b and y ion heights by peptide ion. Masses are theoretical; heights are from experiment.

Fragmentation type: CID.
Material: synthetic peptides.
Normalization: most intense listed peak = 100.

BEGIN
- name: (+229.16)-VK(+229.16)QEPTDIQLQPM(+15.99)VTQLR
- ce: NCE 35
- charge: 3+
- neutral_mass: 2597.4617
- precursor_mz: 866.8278
# Mass,I(rel),ion
343.752,2,b2++
416.262,4,y3
430.737,19,y7++
472.302,19,b4++
517.309,6,y4
571.353,8,b6++
616.378,4,y5
628.866,100,b7++
685.408,25,b8++
686.497,10,b2
749.438,81,b9++
805.980,48,b10++
814.555,17,b3
828.443,2,y14++
860.466,8,y7
870.009,4,b11++
918.535,4,b12++
943.598,8,b4
988.524,13,y8
1041.587,4,b14++
1101.609,12,y9
1212.682,6,b17++
1229.667,6,y10
1256.725,2,b7
1342.751,13,y11
1369.809,4,b8
1610.952,2,b10
1655.879,2,y14
1739.010,4,b11
END

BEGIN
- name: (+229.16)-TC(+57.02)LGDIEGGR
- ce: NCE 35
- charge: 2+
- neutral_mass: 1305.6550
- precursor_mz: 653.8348
# Mass,I(rel),ion
289.162,23,y3
331.218,5,b1
418.204,2,y4
491.249,8,b2
531.289,87,y5
604.333,6,b3
646.315,1,y6
661.354,4,b4
703.337,9,y7
776.381,100,b5
816.421,6,y8
889.465,11,b6
976.452,9,y9
1018.508,28,b7
1075.529,3,b8
1132.551,6,b9
END

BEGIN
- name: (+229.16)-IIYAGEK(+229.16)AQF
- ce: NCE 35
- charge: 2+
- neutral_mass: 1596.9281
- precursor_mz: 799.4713
# Mass,I(rel),ion
343.254,40,b1
456.338,42,b2
617.384,39,b7++
619.402,35,b3
628.348,1,y9++
652.903,43,b8++
690.439,33,b4
716.932,100,b9++
722.440,29,y4
747.460,9,b5
851.482,7,y5
876.503,22,b6
908.504,49,y6
979.541,43,y7
1142.604,64,y8
1233.761,2,b7
1255.688,66,y9
1304.798,4,b8
END

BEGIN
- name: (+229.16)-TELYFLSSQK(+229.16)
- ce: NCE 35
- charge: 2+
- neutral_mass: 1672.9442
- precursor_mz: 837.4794
# Mass,I(rel),ion
331.218,14,b1
376.276,35,y1
460.260,66,b2
504.334,19,y2
573.345,64,b3
591.366,57,y3
672.374,2,y9++
678.398,100,y4
736.408,82,b4
791.482,76,y5
883.476,75,b5
938.551,85,y6
996.560,61,b6
1083.592,38,b7
1101.614,70,y7
1170.624,8,b8
1214.698,41,y8
1298.683,13,b9
1343.741,17,y9
END

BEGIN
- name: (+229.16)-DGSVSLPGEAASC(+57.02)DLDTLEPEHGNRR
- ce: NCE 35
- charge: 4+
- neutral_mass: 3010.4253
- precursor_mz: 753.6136
# Mass,I(rel),ion
433.223,3,y7++
489.251,2,b3
497.744,1,y8++
588.319,4,b4
604.810,3,y10++
623.955,2,y16+++
647.634,2,y17+++
662.324,2,y11++
675.351,10,b5
690.648,2,y18+++
718.866,4,y12++
742.006,100,y20+++
776.379,3,y13++
779.701,5,y21+++
788.435,56,b6
856.394,14,y14++
899.910,31,y15++
935.429,27,y16++
942.509,2,b8
970.948,17,y17++
1035.469,6,y18++
1063.980,9,y19++
1071.552,1,b9
1112.506,60,y20++
END

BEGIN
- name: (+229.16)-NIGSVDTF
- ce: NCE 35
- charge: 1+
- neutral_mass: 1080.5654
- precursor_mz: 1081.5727
# Mass,I(rel),ion
344.213,11,b1
457.297,15,b2
514.319,11,b3
601.351,23,b4
700.419,22,b5
738.367,2,y7
815.446,100,b6
916.494,27,b7
END

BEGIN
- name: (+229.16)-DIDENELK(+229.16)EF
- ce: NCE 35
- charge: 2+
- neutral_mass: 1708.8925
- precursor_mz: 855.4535
# Mass,I(rel),ion
345.197,20,b1
458.281,8,b2
504.782,2,y6++
569.303,2,y7++
573.308,59,b3
652.387,16,y3
702.351,12,b4
708.393,55,b8++
765.471,25,y4
772.914,100,b9++
816.394,8,b5
894.513,6,y5
945.436,18,b6
1008.556,12,y6
1058.520,13,b7
1137.599,38,y7
1252.626,12,y8
1365.710,8,y9
END

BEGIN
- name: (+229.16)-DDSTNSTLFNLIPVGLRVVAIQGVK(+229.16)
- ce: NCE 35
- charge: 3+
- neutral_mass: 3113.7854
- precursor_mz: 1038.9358
# Mass,I(rel),ion
345.197,6,b1
376.276,14,y1
460.224,25,b2
475.344,4,y2
532.366,9,y3
547.256,4,b3
599.895,2,y9++
648.304,6,b4
656.437,1,y10++
660.424,8,y4
684.948,7,y11++
734.482,3,y12++
762.347,13,b5
773.508,11,y5
783.009,52,y13++
839.551,22,y14++
844.545,12,y6
849.379,7,b6
896.093,10,y15++
943.614,9,y7
950.426,11,b7
953.114,19,y16++
1026.648,10,y17++
1042.682,3,y8
1063.510,16,b8
1083.190,11,y18++
1086.597,5,b18++
1133.714,13,y19++
1136.131,8,b19++
1171.650,15,b20++
1177.230,7,y20++
1198.783,4,y9
1210.579,12,b9
1228.192,13,b21++
1234.252,20,y21++
1284.776,14,y22++
1292.221,11,b22++
1311.867,2,y10
1320.732,14,b23++
1324.622,11,b10
1328.292,100,y23++
1368.889,6,y11
1370.266,18,b24++
1385.805,29,y24++
1437.706,21,b11
1550.790,40,b12
1565.010,43,y13
1647.843,1,b13
1678.094,5,y14
1746.911,3,b14
1905.221,2,y16
END

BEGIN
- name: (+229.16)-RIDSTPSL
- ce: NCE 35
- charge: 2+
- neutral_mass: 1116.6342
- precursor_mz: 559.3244
# Mass,I(rel),ion
219.134,7,y2
316.187,63,y3
351.211,15,b4++
386.271,11,b1
401.735,30,b5++
417.234,4,y4
450.261,15,b6++
493.777,100,b7++
504.266,7,y5
614.382,48,b3
701.414,11,b4
802.462,37,b5
986.547,4,b7
END

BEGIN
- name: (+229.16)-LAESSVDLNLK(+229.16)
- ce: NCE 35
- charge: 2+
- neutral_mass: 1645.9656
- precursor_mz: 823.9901
# Mass,I(rel),ion
343.254,18,b1
376.276,52,y1
414.291,16,b2
416.260,2,y5++
489.360,22,y2
543.334,40,b3
603.403,20,y3
617.348,3,y9++
630.366,13,b4
652.867,2,y10++
716.487,100,y4
717.398,30,b5
816.466,18,b6
831.514,21,y5
930.582,21,y6
931.493,96,b7
1017.614,14,y7
1044.578,12,b8
1104.646,48,y8
1158.620,17,b9
1233.689,21,y9
1271.704,33,b10
1304.726,35,y10
END

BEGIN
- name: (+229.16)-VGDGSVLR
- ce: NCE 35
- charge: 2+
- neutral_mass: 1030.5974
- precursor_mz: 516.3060
# Mass,I(rel),ion
175.119,14,y1
288.203,2,y2
329.239,9,b1
386.260,3,b2
387.271,2,y3
474.303,3,y4
501.287,100,b3
531.325,100,y5
558.308,2,b4
645.341,13,b5
646.352,6,y6
703.373,21,y7
744.409,40,b6
857.493,29,b7
END

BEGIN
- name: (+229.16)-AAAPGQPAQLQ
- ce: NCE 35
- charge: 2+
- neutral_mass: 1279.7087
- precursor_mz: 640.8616
# Mass,I(rel),ion
260.160,11,y2
301.207,4,b1
372.244,7,b2
388.219,5,y3
443.282,39,b3
459.256,2,y4
540.334,4,b4
556.309,94,y5
597.356,4,b5
684.367,2,y6
725.414,100,b6
741.389,1,y7
822.467,2,b7
838.442,40,y8
893.504,9,b8
909.479,6,y9
980.516,2,y10
1021.563,24,b9
1134.647,17,b10
END

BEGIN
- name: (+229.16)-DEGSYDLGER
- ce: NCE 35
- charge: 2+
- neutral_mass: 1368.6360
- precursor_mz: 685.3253
# Mass,I(rel),ion
304.162,1,y2
345.197,14,b1
361.183,1,y3
376.682,1,y6++
448.709,2,y8++
474.267,88,y4
531.261,2,b3
589.294,2,y5
618.293,5,b4
752.357,1,y6
781.357,4,b5
839.389,2,y7
896.411,100,y8
1009.468,7,b7
1025.453,13,y9
1066.489,4,b8
1195.532,9,b9
END